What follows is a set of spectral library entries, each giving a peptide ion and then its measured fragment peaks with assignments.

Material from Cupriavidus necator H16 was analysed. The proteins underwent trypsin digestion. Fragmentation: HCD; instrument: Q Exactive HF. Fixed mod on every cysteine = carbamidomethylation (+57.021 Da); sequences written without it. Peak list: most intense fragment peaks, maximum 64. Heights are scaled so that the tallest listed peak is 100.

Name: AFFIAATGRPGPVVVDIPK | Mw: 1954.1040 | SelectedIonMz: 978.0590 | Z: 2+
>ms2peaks
    147.113 ; intensité 9 y1
    175.119 ; intensité 2
    191.118 ; intensité 4 a2
    219.113 ; intensité 10 b2
    226.155 ; intensité 15 y2-H2O
    233.165 ; intensité 3 internal FI-CO
    244.166 ; intensité 100 y2
    261.160 ; intensité 2 internal FI
    321.159 ; intensité 3
    327.203 ; intensité 2
    332.197 ; intensité 2 internal FIA
    357.249 ; intensité 16 y3
    366.181 ; intensité 23 b3
    393.224 ; intensité 2
    403.235 ; intensité 2 internal FIAA
    428.177 ; intensité 2
    437.217 ; intensité 3
    451.271 ; intensité 3 a4
    472.277 ; intensité 6 y4
    479.265 ; intensité 7 b4
    508.255 ; intensité 2
    522.307 ; intensité 2 a5
    550.302 ; intensité 6 b5
    571.344 ; intensité 4 y5
    621.339 ; intensité 4 b6
    664.365 ; intensité 7
    722.386 ; intensité 2 b7
    738.929 ; intensité 2 y15++
    777.453 ; intensité 2
    790.935 ; intensité 2 b16-H2O++
    795.474 ; intensité 2 y16++
    795.974 ; intensité 2 y16++ 13C
    869.006 ; intensité 3 y17++
    877.490 ; intensité 6
    906.519 ; intensité 2
    935.509 ; intensité 18 b9
    969.054 ; intensité 2 parent-H2O++
    1020.609 ; intensité 5 y10
    1021.625 ; intensité 3
    1034.563 ; intensité 2
    1036.472 ; intensité 2
    1049.575 ; intensité 10
    1091.620 ; intensité 2
    1120.612 ; intensité 11
    1162.657 ; intensité 3
    1197.623 ; intensité 2
    1233.706 ; intensité 9
    1285.706 ; intensité 3 b13
    1310.671 ; intensité 5
    1312.659 ; intensité 3
    1334.781 ; intensité 4 y13
    1356.788 ; intensité 2
    1380.768 ; intensité 1
    1383.690 ; intensité 5
    1384.785 ; intensité 4 b14
    1405.818 ; intensité 5 y14
    1455.846 ; intensité 2 a15
    1476.853 ; intensité 7 y15
    1483.840 ; intensité 5 b15
    1589.940 ; intensité 2 y16
    1590.942 ; intensité 2 y16 13C
    1598.870 ; intensité 53 b16
    1601.907 ; intensité 3
    1711.954 ; intensité 39 b17
END
How sure: 99%

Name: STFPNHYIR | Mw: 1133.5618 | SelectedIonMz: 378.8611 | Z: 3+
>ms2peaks
    84.045 ; intensité 16
    84.081 ; intensité 29
    86.097 ; intensité 46 imm. L/I
    89.060 ; intensité 6
    98.061 ; intensité 16
    101.071 ; intensité 9
    110.072 ; intensité 25 imm. H
    115.087 ; intensité 9
    116.071 ; intensité 68
    120.081 ; intensité 90 imm. F
    129.102 ; intensité 13
    130.086 ; intensité 4
    133.086 ; intensité 5
    136.076 ; intensité 8 imm. Y
    143.082 ; intensité 37
    147.113 ; intensité 6
    161.092 ; intensité 47 a2
    167.082 ; intensité 4
    171.077 ; intensité 7 b2-H2O
    175.119 ; intensité 29 y1
    183.149 ; intensité 5
    185.128 ; intensité 7
    189.087 ; intensité 26 b2
    195.076 ; intensité 7
    199.108 ; intensité 5
    201.123 ; intensité 6
    210.715 ; intensité 14
    212.103 ; intensité 15 internal PN
    217.134 ; intensité 10
    221.129 ; intensité 25
    226.119 ; intensité 4
    227.103 ; intensité 5
    231.113 ; intensité 9
    288.203 ; intensité 13 y2
    293.172 ; intensité 23
    294.666 ; intensité 19 y4++
    318.145 ; intensité 6 b3-H2O
    334.661 ; intensité 9
    343.175 ; intensité 7 y5-NH3++
    349.162 ; intensité 4 internal PNH
    351.688 ; intensité 24 y5++
    356.680 ; intensité 7
    359.240 ; intensité 20
    382.696 ; intensité 8
    391.210 ; intensité 9
    391.701 ; intensité 43 y6-NH3++
    400.214 ; intensité 100 y6++
    405.215 ; intensité 4
    420.260 ; intensité 5
    448.257 ; intensité 13
    451.267 ; intensité 19 y3
    465.236 ; intensité 5 y7-NH3++
    470.273 ; intensité 5
    473.749 ; intensité 27 y7++
    488.283 ; intensité 16
    519.294 ; intensité 5
    531.291 ; intensité 5
    549.307 ; intensité 6
    585.336 ; intensité 19
    588.326 ; intensité 35 y4
    648.272 ; intensité 5
    685.340 ; intensité 5 y5-NH3
    702.369 ; intensité 32 y5
    799.421 ; intensité 30 y6
END
How sure: 99%